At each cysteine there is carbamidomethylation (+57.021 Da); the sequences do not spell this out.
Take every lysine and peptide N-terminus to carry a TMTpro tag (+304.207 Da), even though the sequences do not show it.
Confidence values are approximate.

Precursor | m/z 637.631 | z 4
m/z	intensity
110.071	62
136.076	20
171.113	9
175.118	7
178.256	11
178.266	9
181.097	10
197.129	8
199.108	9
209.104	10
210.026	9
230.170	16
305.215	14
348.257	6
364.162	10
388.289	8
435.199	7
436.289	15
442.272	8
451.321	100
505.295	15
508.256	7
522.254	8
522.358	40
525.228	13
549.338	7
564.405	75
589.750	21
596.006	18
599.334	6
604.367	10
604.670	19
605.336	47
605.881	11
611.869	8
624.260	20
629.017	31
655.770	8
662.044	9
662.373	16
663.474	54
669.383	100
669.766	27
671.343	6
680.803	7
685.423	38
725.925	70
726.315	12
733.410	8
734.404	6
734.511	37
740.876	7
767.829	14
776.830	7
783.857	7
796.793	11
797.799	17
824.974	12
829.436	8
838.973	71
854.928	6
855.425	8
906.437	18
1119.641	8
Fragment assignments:
451.321: y1
564.405: y2
663.474: y3
734.511: y4
436.289: y5++
549.338: y7++
605.881: y8++
505.295: b2
604.367: b3
733.410: b4
611.869: b6++
669.383: b7++
725.925: b8++
838.973: b10++
605.336: b11+++
629.017: b12+++
662.044: b13+++
348.257: a1
171.113: internal-AV
209.104: internal-HA
364.162: internal-PEH
435.199: internal-PEHA
734.404: internal-EGKD
110.071: H immonium
305.215: cleaved tag
662.373: b13+++ isotope
Putative peptide: AEVEGKDLPEHAVLK
Estimated probability: 99%
Elemental formula: C96[13C]21H194N22[15N]6O33; Intensity explained: 62%; Bonds covered: 11 of 14; From protein: Heterogeneous nuclear ribonucleoprotein U (Hnrnpu, Q8VEK3); Residues: 597-611; Species: Mus musculus; Order not fixed by the main ion series: A1-E2, G5-K6, P9-E10

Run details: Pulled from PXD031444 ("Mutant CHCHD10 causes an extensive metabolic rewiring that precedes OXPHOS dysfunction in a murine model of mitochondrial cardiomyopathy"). organism=Mus musculus. Conditions of this sample: material: heart. Cleaved with trypsin. MS/MS on Orbitrap Fusion Lumos, fragmentation by HCD.